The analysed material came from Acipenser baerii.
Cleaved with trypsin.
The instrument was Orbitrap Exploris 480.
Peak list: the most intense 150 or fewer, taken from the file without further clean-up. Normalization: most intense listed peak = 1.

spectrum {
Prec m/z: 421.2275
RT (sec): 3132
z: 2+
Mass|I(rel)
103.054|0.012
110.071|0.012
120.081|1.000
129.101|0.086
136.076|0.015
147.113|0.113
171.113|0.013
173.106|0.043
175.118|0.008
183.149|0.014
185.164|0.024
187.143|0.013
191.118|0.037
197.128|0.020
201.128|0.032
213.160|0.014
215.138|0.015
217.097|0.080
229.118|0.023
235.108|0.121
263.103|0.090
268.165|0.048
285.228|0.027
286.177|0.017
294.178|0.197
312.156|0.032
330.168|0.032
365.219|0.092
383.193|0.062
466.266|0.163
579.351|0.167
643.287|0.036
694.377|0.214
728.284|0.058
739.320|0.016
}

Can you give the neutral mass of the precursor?
Neutral mass = 2 × (m/z − 1.00728) = 840.440 Da.

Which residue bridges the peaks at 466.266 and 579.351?
The gap comes to 113.085. The residue that fits is leucine or isoleucine (L/I), residue mass 113.084.

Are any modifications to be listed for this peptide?
No modifications to list.

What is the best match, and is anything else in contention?
FDITAFK
Match probability: 99%

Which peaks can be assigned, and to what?
- y1, 147.113
- y2, 294.178
- y3, 365.219
- y4, 466.266
- y5, 579.351
- y6, 694.377
- b2, 263.103
- y1-H2O, 129.101
- a2, 235.108
- int(IT-CO), 187.143
- int(IT-H2O), 197.128
- int(IT), 215.138
- int(DI), 229.118
- int(ITA-H2O), 268.165
- int(ITA), 286.177
- int(DIT-H2O), 312.156
- int(DIT), 330.168
- immonium F, 120.081

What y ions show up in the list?
y1, y2, y3, y4, y5 and y6.

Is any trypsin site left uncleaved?
Zero missed sites.